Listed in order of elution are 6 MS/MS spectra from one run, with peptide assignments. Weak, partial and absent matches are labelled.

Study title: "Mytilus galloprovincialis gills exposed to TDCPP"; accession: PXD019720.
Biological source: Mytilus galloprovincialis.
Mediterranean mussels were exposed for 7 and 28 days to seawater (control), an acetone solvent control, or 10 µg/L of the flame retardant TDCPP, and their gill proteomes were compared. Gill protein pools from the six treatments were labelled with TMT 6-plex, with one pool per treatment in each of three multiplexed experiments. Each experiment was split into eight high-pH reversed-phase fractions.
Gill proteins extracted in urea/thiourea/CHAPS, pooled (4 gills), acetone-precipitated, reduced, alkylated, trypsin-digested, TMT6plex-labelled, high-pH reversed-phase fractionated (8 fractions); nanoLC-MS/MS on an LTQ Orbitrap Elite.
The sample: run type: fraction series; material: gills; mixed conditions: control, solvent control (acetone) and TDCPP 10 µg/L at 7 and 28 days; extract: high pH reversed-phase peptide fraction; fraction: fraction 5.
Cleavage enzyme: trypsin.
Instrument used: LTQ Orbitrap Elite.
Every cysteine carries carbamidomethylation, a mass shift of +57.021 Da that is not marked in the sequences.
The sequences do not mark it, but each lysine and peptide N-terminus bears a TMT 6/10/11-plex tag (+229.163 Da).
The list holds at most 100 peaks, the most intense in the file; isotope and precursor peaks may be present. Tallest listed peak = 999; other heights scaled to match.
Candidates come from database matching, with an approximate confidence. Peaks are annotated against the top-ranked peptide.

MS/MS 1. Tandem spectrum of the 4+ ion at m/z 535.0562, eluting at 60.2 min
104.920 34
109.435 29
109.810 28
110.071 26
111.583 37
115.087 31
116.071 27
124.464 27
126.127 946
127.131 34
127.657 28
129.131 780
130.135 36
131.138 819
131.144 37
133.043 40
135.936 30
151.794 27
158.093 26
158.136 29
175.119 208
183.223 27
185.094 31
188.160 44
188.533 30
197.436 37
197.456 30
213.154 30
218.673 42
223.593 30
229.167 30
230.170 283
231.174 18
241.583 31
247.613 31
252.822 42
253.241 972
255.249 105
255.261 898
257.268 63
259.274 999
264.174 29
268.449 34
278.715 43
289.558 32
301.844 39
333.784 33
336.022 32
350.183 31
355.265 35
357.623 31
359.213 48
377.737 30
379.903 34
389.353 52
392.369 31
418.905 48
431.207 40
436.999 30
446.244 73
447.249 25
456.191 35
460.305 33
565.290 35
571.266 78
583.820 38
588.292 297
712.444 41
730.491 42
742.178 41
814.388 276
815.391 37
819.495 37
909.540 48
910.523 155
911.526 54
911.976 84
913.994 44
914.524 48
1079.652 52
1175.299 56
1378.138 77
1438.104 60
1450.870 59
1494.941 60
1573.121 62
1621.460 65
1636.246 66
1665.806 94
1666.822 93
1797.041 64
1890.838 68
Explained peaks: y1 (175.119), y5 (588.292), y7 (814.388), b1 (359.213), b2 (446.244), y1-NH3 (158.093), y5-NH3 (571.266), immonium C(cam) (133.043), whole tag (230.170), reporter (126.127), reporter (127.131), reporter (129.131), reporter (130.135), reporter (131.138), reporter (131.144), whole tag iso1 (231.174), b2 iso1 (447.249), y7 iso1 (815.391)
Top hit: ESYKKPEPCGVR
Assignment confidence: more likely than not

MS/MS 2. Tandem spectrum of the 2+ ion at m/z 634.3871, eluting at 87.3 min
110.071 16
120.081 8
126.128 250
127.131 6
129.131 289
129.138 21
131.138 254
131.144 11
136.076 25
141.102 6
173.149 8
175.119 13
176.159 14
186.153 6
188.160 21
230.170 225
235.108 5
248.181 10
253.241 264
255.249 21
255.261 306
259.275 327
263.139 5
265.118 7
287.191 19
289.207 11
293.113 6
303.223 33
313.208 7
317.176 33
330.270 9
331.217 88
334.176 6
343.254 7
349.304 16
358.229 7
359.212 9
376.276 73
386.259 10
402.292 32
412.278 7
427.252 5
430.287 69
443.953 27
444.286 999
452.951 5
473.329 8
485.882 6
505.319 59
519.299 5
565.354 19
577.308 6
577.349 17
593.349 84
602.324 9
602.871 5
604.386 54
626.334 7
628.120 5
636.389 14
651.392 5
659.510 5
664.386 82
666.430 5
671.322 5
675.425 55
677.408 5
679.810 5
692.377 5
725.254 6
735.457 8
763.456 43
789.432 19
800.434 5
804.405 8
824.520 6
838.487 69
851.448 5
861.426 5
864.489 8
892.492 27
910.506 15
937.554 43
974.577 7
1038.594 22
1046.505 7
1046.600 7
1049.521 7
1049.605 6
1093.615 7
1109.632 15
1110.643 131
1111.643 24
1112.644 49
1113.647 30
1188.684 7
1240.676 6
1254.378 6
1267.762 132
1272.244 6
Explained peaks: y1 (376.276), y2 (505.319), y3 (604.386), y4 (675.425), y5 (838.487), y6 (937.554), b1 (331.217), b2 (430.287), b3 (593.349), b4 (664.386), b5 (763.456), b6 (892.492), b2-H2O (412.278), a1 (303.223), a2 (402.292), a3 (565.354), a4 (636.389), a5 (735.457), p (1267.762), int VYA (334.176), immonium Y (136.076), whole tag (230.170), reporter (126.128), reporter (127.131), reporter (129.131), reporter (129.138), reporter (131.138), reporter (131.144)
Top hit: TVYAVEK
Assignment confidence: highly likely
PTMs: only the fixed ones | Explained intensity: 43% | Taxon: Mytilus galloprovincialis

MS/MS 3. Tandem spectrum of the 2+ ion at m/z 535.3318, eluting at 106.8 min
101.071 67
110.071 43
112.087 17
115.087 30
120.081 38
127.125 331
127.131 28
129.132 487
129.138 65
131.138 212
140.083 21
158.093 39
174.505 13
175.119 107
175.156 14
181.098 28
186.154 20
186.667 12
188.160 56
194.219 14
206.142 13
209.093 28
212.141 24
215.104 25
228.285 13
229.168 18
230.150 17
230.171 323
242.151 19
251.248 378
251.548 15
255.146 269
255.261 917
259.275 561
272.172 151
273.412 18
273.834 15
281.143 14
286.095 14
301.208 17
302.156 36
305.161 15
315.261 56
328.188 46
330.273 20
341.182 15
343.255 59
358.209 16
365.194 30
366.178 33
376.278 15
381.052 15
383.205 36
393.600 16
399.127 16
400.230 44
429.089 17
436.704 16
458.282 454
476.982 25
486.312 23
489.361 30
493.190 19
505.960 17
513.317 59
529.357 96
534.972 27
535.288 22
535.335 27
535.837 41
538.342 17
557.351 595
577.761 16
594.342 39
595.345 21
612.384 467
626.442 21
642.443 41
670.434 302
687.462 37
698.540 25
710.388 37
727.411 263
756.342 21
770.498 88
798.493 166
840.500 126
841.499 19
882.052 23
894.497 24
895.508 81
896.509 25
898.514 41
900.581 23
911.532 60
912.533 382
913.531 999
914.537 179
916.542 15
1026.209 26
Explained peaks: y1 (175.119), y2 (272.172), y3 (400.230), y4 (513.317), y5 (612.384), y6 (727.411), b1 (343.255), b2 (458.282), b3 (557.351), b4 (670.434), b5 (798.493), y1-NH3 (158.093), y2-NH3 (255.146), y3-NH3 (383.205), y6-NH3 (710.388), a1 (315.261), a3 (529.357), a4 (642.443), a5 (770.498), p(2+) (535.335), int DVL (328.188), immonium Q (101.071), immonium R-NH3 (112.087), whole tag (230.171), reporter (127.125), reporter (127.131), reporter (129.132), reporter (129.138), reporter (131.138)
Top hit: IDVLQPR
Assignment confidence: highly likely
PTMs: only the fixed ones | Explained intensity: 49% | Taxon: Mytilus galloprovincialis

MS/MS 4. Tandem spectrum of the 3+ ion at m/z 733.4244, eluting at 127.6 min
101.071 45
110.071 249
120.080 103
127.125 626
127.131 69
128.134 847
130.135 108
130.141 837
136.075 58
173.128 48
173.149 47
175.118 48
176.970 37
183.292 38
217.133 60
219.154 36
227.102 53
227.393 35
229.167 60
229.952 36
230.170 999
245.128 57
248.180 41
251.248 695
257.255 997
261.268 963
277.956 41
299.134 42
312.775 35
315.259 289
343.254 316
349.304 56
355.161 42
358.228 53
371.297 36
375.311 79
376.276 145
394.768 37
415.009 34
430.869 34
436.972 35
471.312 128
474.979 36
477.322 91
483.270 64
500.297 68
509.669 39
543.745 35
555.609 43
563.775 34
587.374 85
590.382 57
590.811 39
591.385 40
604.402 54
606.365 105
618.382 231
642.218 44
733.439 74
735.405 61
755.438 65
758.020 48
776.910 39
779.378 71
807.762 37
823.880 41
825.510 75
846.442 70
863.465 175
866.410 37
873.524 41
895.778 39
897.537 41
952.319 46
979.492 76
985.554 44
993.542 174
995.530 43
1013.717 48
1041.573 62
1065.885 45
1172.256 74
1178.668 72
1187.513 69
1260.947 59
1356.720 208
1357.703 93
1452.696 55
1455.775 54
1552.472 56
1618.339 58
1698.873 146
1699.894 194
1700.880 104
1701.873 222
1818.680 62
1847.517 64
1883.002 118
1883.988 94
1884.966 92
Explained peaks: y1 (376.276), y2 (477.322), y3 (606.365), y4 (735.405), y5 (863.465), y10 (1356.720), b1 (343.254), b3 (587.374), y5-NH3 (846.442), b5-NH3 (825.510), a1 (315.259), immonium Q (101.071), immonium F (120.080), whole tag (230.170), reporter (127.125), reporter (127.131), reporter (128.134), reporter (130.135), reporter (130.141)
Top hit: IPFVRPAPIDQEETK
Assignment confidence: highly likely
PTMs: only the fixed ones | Explained intensity: 40% | Taxon: Mytilus galloprovincialis

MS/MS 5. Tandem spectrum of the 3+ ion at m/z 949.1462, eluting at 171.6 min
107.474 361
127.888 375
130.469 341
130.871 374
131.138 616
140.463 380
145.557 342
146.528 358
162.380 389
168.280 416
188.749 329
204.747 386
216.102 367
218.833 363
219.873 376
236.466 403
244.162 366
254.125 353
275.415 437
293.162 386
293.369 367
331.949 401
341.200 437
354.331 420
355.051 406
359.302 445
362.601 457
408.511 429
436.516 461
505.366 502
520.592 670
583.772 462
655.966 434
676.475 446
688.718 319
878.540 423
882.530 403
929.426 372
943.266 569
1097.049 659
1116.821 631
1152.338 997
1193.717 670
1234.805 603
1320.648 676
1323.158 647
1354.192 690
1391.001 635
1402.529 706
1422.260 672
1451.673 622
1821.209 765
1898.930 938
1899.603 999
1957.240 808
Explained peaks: none
Top hit: unknown

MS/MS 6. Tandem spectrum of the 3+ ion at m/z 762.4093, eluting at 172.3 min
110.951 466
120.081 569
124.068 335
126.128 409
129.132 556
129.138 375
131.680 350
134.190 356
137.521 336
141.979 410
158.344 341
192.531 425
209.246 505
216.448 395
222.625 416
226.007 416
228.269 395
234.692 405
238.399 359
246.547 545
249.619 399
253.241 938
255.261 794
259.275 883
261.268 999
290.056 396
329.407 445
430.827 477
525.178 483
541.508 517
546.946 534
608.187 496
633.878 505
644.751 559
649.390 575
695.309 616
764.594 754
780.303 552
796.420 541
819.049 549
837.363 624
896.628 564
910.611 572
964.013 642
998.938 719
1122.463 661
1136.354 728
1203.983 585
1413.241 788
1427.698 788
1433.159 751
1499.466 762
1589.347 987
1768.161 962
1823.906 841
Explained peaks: none
Top hit: unknown